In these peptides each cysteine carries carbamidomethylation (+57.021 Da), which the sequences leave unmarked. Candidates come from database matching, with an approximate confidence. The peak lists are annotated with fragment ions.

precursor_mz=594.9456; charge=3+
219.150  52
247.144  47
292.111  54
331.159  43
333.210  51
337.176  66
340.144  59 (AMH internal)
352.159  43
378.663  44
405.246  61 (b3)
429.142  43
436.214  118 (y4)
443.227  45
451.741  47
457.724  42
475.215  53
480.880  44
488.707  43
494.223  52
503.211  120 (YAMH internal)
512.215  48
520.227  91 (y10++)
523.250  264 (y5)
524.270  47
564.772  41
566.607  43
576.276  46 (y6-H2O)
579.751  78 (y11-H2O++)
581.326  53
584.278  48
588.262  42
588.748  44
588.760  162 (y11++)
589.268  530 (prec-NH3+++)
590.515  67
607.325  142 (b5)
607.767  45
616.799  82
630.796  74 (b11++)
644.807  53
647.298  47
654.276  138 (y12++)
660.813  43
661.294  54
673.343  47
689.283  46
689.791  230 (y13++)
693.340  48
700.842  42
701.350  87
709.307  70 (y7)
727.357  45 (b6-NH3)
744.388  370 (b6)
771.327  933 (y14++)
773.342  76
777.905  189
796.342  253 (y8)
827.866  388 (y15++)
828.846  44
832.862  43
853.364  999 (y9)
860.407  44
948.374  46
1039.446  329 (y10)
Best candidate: KIYAMHWGSDASSSSR
Match confidence: 99%
Theoretical neutral mass: 1781.8155 Da
Bonds covered: 11 of 15
Cleavage: one end was not made by the enzyme
Order not fixed by the main ion series: D10-A11, S13-R16

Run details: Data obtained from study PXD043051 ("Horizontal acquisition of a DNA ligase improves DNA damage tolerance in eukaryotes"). The sample is from Adineta vaga. Experimental condition: material: whole animal soluble protein extract. Protein cleavage by trypsin. Measured on timsTOF Pro.